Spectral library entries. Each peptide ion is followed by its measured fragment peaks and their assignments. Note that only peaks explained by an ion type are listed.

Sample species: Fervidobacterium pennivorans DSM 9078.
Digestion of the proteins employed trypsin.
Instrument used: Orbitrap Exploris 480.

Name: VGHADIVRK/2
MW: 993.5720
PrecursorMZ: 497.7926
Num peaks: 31
129.1021 227 a(2)
130.0862 37 y(1)-NH3
147.1127 64 y(1)
157.0961 40 b(2)
167.0928 100 GH-CO internal
181.1090 70 HA-CO internal
195.0876 300 GH internal
209.1033 159 HA internal
266.1245 66 GHA internal
266.1611 52 a(3)
276.1450 74 b(3)-H2O
286.1873 34 y(2)-NH3
294.1557 415 b(3)
303.2141 43 y(2)
324.1291 44 HAD internal
337.1980 49 a(4)
365.1932 79 b(4)
402.2837 57 y(3)
410.7430 56 y(7)-H2O 2+
411.2379 40 y(7)-NH3 2+
419.7480 729 y(7) 2+
424.7401 68 b(8) 2+
448.2586 491 y(8) 2+
488.7889 88 parent-H2O 2+
515.3661 223 y(4)
593.3060 33 b(6)
630.3925 462 y(5)
684.4066 50 y(6)-NH3
701.4297 999 y(6)
838.4890 70 y(7)
895.5098 98 y(8)
Confidence: very strong, 99%

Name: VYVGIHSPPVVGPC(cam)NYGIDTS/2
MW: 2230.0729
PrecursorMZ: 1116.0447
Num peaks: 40
136.0757 181 imm. Y
189.0868 108 y(2)-H2O
207.0981 115 y(2)
217.0821 255 DT internal
235.1443 265 a(2)
263.1389 298 b(2)
278.1134 100 NY internal
286.1402 138 GID internal
304.1128 184 y(3)-H2O
315.1123 138 GPC(cam) internal
335.1347 92 NYG internal
372.1337 140 PC(cam)N internal
387.1878 149 GIDT internal
393.2494 136 PPVV internal
419.2281 94 b(4)
429.1534 200 GPC(cam)N internal
474.2180 96 y(5)-H2O
535.1962 85 PC(cam)NY internal
592.2176 263 PC(cam)NYG internal
641.3796 106 a(6)
655.2935 80 y(6)
669.3720 371 b(6)
728.4052 135 a(7)
738.3915 184 b(7)-H2O
756.4042 998 b(7)
853.4586 134 b(8)
870.4364 123 b(16) 2+
950.5160 93 b(9)
1026.4250 98 y(9)
1049.5765 680 b(10)
1083.4365 231 y(10)
1120.6552 128 a(11)
1130.6240 83 b(11)-H2O
1148.6456 999 b(11)
1182.5087 79 y(11)
1205.6680 438 b(12)
1462.7373 79 b(14)
1475.6780 114 y(14)
1576.7979 188 b(15)
1739.8707 113 b(16)
Confidence: very strong, 99%